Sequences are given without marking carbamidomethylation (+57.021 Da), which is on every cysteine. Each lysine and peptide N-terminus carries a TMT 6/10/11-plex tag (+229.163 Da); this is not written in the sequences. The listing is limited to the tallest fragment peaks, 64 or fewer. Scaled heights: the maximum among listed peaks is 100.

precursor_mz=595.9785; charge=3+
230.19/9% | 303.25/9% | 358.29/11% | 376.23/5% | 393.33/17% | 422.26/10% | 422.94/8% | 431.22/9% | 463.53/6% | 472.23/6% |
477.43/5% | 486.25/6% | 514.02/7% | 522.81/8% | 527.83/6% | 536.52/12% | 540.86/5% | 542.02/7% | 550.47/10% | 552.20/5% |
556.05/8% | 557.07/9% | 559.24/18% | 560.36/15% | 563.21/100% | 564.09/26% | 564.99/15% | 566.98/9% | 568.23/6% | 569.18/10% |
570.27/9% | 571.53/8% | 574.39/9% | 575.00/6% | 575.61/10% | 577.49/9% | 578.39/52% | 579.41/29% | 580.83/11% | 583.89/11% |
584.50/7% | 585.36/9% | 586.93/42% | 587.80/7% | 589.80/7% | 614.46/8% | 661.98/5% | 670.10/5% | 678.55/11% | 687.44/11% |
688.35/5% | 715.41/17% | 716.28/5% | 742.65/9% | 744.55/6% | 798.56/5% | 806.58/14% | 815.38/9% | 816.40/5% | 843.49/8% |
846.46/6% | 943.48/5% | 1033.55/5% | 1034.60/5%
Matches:
1. YPPQQQQQQQQR (confidence 0.99)
PTMs: only the fixed ones
Matched intensity: 26%
Bond coverage: 9 of 11
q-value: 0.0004
Protein: AT-rich interactive domain-containing protein 1A (ARID1A, O14497)
Observed mass: 1784.914 Da
Marked peaks: 559.24 = y4, 715.41 = b4, 393.33 = b1, 806.58 = b11²⁺, 536.52 = y8²⁺, 678.55 = b9²⁺, 687.44 = y5, 550.47 = b7²⁺, 815.38 = y6, 303.25 = y2, 742.65 = b10²⁺, 431.22 = y3, 843.49 = b5, 614.46 = b8²⁺, 486.25 = b6²⁺, 943.48 = y7, 716.28 = b4 M+1, 816.40 = y6 M+1, 477.43 = b6-H2O²⁺, 688.35 = y5 M+1

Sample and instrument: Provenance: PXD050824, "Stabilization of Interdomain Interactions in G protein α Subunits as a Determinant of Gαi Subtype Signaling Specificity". The sample comes from Homo sapiens. The enzyme used for digestion was trypsin. Instrument: Orbitrap Fusion, CID. Fragment tolerance: 0.5 m/z.